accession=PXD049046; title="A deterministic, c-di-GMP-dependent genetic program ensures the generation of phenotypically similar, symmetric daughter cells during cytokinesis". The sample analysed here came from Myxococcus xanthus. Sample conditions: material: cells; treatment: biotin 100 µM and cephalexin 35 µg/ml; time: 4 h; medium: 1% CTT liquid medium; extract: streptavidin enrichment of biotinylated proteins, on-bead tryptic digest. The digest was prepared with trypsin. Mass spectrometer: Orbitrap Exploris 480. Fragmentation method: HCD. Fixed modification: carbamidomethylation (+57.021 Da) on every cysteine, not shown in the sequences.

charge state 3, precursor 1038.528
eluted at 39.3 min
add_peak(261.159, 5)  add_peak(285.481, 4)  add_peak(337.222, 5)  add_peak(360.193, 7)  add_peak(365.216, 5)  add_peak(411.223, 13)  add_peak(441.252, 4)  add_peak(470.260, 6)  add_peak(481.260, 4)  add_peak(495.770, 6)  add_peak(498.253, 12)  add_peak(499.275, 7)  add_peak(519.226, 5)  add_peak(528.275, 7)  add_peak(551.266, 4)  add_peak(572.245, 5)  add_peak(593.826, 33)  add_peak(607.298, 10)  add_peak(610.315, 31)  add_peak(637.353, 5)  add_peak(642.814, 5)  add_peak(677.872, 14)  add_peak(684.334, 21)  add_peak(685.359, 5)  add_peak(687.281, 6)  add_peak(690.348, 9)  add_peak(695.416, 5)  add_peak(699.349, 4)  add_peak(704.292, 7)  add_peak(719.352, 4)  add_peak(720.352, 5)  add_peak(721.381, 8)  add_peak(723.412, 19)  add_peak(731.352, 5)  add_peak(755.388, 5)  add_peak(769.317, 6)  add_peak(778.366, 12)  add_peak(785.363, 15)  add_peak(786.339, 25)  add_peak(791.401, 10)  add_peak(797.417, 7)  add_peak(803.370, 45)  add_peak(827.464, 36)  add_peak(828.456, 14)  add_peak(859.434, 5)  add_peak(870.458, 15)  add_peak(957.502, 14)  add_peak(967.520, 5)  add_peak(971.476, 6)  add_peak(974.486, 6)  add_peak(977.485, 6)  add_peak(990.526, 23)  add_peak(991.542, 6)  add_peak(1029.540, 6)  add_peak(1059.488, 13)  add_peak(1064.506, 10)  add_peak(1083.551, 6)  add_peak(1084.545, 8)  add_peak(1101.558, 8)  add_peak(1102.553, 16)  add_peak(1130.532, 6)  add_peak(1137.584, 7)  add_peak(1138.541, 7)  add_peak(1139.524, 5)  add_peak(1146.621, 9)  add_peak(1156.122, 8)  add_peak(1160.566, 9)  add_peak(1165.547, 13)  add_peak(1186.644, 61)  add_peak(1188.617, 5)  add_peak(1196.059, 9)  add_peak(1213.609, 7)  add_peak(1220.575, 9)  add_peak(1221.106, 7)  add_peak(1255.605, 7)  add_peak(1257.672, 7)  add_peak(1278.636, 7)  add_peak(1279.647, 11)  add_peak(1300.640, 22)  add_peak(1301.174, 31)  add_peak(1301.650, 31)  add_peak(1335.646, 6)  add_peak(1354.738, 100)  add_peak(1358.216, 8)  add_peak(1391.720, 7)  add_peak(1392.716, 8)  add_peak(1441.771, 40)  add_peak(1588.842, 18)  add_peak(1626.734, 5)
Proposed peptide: EFNQANVPALEAQLFSPAPVYPELEIAR
Estimated confidence: highly likely, 90%
Competing matches: none close
Elemental formula: C143H217N35O43
Share of listed intensity explained: 46%
Bonds covered: 11 of 27
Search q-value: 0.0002
Order not fixed by the main ion series: E1-Q4, A5-N6, P8-L10, E11-L14, P19-V20, P22-R28
Labelled peaks:
* 261.16 = internal-LF
* 360.19 = internal-PVY
* 365.22 = internal-PAPV
* 411.22 = internal-PALE
* 495.77 = y8 2+
* 519.23 = b4
* 572.25 = b5-H2O
* 593.83 = y10 2+
* 677.87 = y12 2+
* 687.28 = b6-NH3
* 704.29 = b6
* 721.38 = y13 2+
* 785.36 = b7-H2O
* 786.34 = b7-NH3
* 803.37 = b7
* 827.46 = y7
* 990.53 = y8
* 1084.55 = b10
* 1156.12 = y21 2+
* 1186.64 = y10
* 1257.67 = y11
* 1354.74 = y12
* 1441.77 = y13
* 1588.84 = y14